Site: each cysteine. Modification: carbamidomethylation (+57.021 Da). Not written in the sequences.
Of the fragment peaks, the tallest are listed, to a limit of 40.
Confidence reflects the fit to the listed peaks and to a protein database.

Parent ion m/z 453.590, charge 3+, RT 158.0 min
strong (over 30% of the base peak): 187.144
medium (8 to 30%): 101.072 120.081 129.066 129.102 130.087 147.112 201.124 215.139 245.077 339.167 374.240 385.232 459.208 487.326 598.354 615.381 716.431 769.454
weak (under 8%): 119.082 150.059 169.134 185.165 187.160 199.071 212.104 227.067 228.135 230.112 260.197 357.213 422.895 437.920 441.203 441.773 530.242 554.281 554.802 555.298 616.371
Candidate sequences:
1. TIEDLATQLNLK (99%)
Modified residues: none
Formula: C59H103N15O21
Backbone bonds with an ion: 8 of 11
Organism: Homo sapiens
Stretches of unproven order: T1-I2, E3-D4, L5-A6
Ions assigned: 147.112: y1+ | 260.197: y2+ | 374.240: y3+ | 487.326: y4+ | 615.381: y5+ | 716.431: y6+ | 215.139: b2+ | 459.208: b4+ | 129.102: y1-H2O+ | 130.087: y1-NH3+ | 357.213: y3-NH3+ | 598.354: y5-NH3+ | 769.454: y7-H2O+ | 385.232: y7-H2O++ | 441.773: y8-H2O++ | 441.203: b4-H2O+ | 554.281: b5-H2O+ | 187.144: a2+ | 212.104: internal-TQ-H2O | 227.067: internal-ED-H2O | 228.135: internal-LN | 230.112: internal-TQ | 245.077: internal-ED | 101.072: immonium Q

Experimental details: Species: Homo sapiens. Sample details: material: colorectal tissue, microdissected cells (FFPE); clinical group: adenoma. The protein sample was treated with trypsin for digestion. MS/MS fragmentation: HCD.